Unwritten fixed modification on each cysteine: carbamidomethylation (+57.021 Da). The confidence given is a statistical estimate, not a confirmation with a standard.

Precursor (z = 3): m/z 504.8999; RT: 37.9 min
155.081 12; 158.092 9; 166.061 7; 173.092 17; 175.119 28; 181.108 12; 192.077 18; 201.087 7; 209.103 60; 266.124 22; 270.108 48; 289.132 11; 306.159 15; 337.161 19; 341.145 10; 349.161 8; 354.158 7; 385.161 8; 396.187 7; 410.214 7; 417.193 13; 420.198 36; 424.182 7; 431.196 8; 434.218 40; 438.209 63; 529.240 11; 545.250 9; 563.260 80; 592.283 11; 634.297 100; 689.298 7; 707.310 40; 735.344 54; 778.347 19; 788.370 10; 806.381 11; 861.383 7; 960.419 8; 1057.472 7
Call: AHGATPGDATAEQMR [99%]
Formula: C60H97N21O23S
Cleavages seen: 12 of 14
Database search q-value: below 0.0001
Neutral mass: 1511.678 Da
What each peak is: int PG = 155.081, y1-NH3 = 158.092, int AT = 173.092, y1 = 175.119, a2 = 181.108, int AE = 201.087, b2 = 209.103, b3 = 266.124, int PGD = 270.108, y2-NH3 = 289.132, y2 = 306.159, b4 = 337.161, int PGDA = 341.145, b8^2 = 354.158, a5 = 410.214, y3-NH3 = 417.193, b5-H2O = 420.198, b10-H2O^2 = 431.196, y3 = 434.218, b5 = 438.209, y10-H2O^2 = 529.240, y4-H2O = 545.250, y4 = 563.260, b7 = 592.283, y5 = 634.297, b8-H2O = 689.298, b8 = 707.310, y6 = 735.344, b9 = 778.347, y7-H2O = 788.370, y7 = 806.381, b10-H2O = 861.383, y9-H2O = 960.419, y10-H2O = 1057.472

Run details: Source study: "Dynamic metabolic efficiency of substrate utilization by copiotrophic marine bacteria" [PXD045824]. The study's record names Alteromonas macleodii and Ruegeria pomeroyi DSS-3. Conditions of this sample: strain: DSS-3; material: cells; medium: glucose + acetate. Proteins were cut into peptides with trypsin. Mass spectrometer: Orbitrap Fusion.